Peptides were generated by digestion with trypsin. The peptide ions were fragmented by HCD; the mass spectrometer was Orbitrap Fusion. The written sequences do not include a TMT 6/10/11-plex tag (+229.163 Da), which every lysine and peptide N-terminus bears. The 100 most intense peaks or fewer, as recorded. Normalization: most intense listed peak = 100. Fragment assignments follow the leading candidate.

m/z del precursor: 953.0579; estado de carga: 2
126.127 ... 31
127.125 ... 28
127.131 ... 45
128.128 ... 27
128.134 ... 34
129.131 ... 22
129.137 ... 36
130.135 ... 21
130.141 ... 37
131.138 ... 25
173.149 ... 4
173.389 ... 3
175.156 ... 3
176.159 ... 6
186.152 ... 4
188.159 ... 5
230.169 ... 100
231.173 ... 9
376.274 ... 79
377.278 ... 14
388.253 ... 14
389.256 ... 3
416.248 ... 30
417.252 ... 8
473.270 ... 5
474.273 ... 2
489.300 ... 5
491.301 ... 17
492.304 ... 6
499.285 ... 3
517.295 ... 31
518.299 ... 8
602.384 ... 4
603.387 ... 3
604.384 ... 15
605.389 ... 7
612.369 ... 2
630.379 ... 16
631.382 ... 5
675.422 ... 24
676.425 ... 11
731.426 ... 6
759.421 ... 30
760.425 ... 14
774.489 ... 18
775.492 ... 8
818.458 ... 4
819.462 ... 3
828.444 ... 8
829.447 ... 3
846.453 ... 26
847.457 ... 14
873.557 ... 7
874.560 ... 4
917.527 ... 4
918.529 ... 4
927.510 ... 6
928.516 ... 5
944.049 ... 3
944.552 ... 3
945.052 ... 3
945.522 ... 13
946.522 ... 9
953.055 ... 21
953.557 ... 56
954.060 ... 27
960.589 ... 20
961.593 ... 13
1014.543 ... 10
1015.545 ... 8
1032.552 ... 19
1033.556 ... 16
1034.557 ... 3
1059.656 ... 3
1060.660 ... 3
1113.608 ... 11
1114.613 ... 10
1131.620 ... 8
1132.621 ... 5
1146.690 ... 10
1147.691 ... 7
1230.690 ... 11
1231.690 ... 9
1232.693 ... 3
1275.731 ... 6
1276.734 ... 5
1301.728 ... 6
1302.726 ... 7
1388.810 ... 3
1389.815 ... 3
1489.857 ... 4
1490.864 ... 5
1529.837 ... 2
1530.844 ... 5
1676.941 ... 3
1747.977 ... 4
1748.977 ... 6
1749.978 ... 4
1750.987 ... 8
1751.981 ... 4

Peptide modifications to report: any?
Negative.

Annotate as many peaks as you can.
376.274: y1 +K; 491.301: y2 +D; 604.384: y3 +L; 675.422: y4 +A; 774.489: y5 +V; 873.557: y6 +V; 960.589: y7 +S; 1059.656: y8 +V; 1146.690: y9 +S; 1275.731: y10 +E; 1388.810: y11 +L; 1489.857: y12 +T; 416.248: b1 +W; 517.295: b2 +T; 630.379: b3 +L; 759.421: b4 +E; 846.453: b5 +S; 945.522: b6 +V; 1032.552: b7 +S; 1131.620: b8 +V; 1230.690: b9 +V; 1301.728: b10 +A; 1529.837: b12 +LD; 499.285: b2-H2O; 612.369: b3-H2O; 828.444: b5-H2O; 927.510: b6-H2O; 1014.543: b7-H2O; 1113.608: b8-H2O; 388.253: a1; 489.300: a2; 602.384: a3; 731.426: a4; 818.458: a5; 917.527: a6; 944.049: p-H2O^2; 953.055: p^2; 230.169: cleaved tag; 126.127: reporter ion; 127.125: reporter ion; 127.131: reporter ion; 128.128: reporter ion; 128.134: reporter ion; 129.131: reporter ion; 129.137: reporter ion; 130.135: reporter ion; 130.141: reporter ion; 131.138: reporter ion; 231.173: cleaved tag+i; 377.278: y1+i; 389.256: a1+i; 417.252: b1+i; 492.304: y2+i; 518.299: b2+i; 605.389: y3+i; 631.382: b3+i; 676.425: y4+i; 760.425: b4+i; 775.492: y5+i; 819.462: a5+i; 829.447: b5-H2O+i; 847.457: b5+i; 874.560: y6+i; 918.529: a6+i; 928.516: b6-H2O+i; 944.552: p-H2O^2+i; 945.052: p-H2O^2+2i; 946.522: b6+i; 961.593: y7+i; 1015.545: b7-H2O+i; 1033.556: b7+i; 1034.557: b7+2i; 1060.660: y8+i; 1114.613: b8-H2O+i; 1132.621: b8+i; 1147.691: y9+i; 1231.690: b9+i; 1232.693: b9+2i; 1276.734: y10+i; 1302.726: b10+i; 1389.815: y11+i; 1490.864: y12+i

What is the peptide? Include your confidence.
WTLESVSVVALDK
Estimated probability: 0.99

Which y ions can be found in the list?
y1, y2, y3, y4, y5, y6, y7, y8, y9, y10, y11 and y12.

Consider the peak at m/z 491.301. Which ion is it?
At m/z 491.301: y2, corresponding to the last 2 residues (DK), charge 1+.

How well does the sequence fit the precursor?
Computed m/z 953.0585, giving -0.6 ppm error.